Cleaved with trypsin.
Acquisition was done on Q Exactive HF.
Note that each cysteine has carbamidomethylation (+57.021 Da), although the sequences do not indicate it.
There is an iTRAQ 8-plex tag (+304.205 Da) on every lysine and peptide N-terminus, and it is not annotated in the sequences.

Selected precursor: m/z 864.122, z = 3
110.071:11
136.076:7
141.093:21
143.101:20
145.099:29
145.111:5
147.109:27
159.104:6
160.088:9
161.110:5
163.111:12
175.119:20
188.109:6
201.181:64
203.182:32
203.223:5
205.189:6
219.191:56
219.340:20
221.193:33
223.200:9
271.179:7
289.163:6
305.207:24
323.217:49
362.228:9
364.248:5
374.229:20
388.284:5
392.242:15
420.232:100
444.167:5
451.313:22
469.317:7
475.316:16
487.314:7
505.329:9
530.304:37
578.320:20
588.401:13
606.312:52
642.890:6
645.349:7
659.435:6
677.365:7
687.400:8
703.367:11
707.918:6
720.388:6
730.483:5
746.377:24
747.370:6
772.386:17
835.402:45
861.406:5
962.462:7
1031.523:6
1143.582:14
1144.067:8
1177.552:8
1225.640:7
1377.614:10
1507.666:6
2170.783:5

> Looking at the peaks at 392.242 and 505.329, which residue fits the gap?
A difference of 113.087 is observed; it matches leucine or isoleucine (L/I), residue mass 113.084.

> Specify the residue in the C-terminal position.
Arginine, R.

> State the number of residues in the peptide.
Number of residues: 17.

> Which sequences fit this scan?
SIKFEAESQTDTDLQNR 99%

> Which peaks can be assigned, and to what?
m/z 175.12: y1
m/z 289.16: y2
m/z 530.30: y4
m/z 746.38: y6
m/z 861.41: y7
m/z 962.46: y8
m/z 1177.55: y10
m/z 1377.61: y12
m/z 392.24: b1
m/z 505.33: b2
m/z 469.32: b3^2
m/z 642.89: b6^2
m/z 487.31: b2-H2O
m/z 364.25: a1

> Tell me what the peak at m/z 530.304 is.
What appears at m/z 530.304 is y4, namely the last 4 residues (LQNR), charge 1+.

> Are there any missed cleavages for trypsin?
Cleavage did not occur after K3; the total is 1.

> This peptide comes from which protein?
Talin-1 (C7M84_017128, A0A423SL60), residues 557 to 573.

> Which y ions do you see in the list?
y1, y2, y4, y6, y7, y8, y10 and y12.